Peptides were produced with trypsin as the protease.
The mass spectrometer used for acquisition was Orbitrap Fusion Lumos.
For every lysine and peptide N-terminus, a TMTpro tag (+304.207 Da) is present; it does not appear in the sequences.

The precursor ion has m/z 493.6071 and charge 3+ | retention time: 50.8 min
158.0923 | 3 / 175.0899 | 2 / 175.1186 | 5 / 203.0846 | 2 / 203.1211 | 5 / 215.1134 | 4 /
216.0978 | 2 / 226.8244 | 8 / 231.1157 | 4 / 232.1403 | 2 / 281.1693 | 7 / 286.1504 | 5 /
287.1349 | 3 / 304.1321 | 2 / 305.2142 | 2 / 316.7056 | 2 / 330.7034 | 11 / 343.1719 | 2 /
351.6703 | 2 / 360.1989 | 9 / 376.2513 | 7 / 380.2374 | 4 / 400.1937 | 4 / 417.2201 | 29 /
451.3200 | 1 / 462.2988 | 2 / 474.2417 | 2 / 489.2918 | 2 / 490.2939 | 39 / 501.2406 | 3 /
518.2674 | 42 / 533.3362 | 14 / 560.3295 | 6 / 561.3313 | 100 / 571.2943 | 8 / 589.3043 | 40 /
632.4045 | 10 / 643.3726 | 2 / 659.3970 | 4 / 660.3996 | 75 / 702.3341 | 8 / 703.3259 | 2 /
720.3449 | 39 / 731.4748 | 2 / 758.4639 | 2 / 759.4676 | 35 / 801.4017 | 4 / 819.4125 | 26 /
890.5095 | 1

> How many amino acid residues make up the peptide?
It contains 13 residues.

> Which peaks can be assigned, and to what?
y1 +R at 175.1186 | y2 +G at 232.1403 | y4 +GA at 360.1989 | y5 +G at 417.2201 | y6 +T at 518.2674 | y7 +A at 589.3043 | y8 +M at 720.3449 | y9 +V at 819.4125 | b1 +A at 376.2513 | b2 +N at 490.2939 | b3 +A at 561.3313 | b4 +V at 660.3996 | b5 +V at 759.4676 | b6 +M at 890.5095 | y1-NH3 at 158.0923 | y2-NH3 at 215.1134 | y3-NH3 at 286.1504 | y4-NH3 at 343.1719 | y5-NH3 at 400.1937 | y6-NH3 at 501.2406 | y7-H2O at 571.2943 | y8-H2O at 702.3341 | y8-H2O^2 at 351.6703 | y9-H2O at 801.4017 | b4-NH3 at 643.3726 | a2 at 462.2988 | a3 at 533.3362 | a4 at 632.4045 | a5 at 731.4748 | internal MA-CO at 175.0899 | internal MA at 203.0846 | internal VM-CO at 203.1211 | internal TGG at 216.0978 | internal VM at 231.1157 | internal ATGG at 287.1349 | internal MAT at 304.1321 | whole tag at 305.2142

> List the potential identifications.
ANAVVMATGGAGR (confidence 99%)

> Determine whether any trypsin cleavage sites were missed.
No missed sites.

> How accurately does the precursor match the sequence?
m/z (calc) = 493.6071; error = -0.1 ppm.

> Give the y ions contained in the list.
y1, y2, y4, y5, y6, y7, y8 and y9.

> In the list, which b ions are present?
b1, b2, b3, b4, b5 and b6.